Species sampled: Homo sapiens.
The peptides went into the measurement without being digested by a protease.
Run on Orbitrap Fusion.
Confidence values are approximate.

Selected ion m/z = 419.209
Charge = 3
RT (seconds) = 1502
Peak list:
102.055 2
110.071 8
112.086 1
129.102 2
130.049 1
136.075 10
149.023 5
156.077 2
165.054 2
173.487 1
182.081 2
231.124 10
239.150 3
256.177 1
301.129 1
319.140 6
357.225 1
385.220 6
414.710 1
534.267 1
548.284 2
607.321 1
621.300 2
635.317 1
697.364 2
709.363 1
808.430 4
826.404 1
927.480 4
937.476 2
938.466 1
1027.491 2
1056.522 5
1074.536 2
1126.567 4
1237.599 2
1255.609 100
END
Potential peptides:
- (ac)-SVRYSSSKHY, 0.99
Calculated mass: 1254.5993 Da
Bonds covered: 8 of 9
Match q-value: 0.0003
Protein match: Keratin, type I cytoskeletal 10 (KRT10, P13645)
Residues: 2-11
Organism: Homo sapiens
Neutral mass: 1254.605 Da
Fragment matches: y1 182.08, y2 319.14, y4 534.27, y5 621.30, y8 1027.49, y9 1126.57, b1 130.05, b3 385.22, b4 548.28, b5 635.32, b8 937.48, b9 1074.54, y2-H2O 301.13, b9-H2O 1056.52, a1 102.06, a3 357.23, a5 607.32, precursor 1255.61, immonium H 110.07, immonium R-NH3 112.09, immonium Y 136.08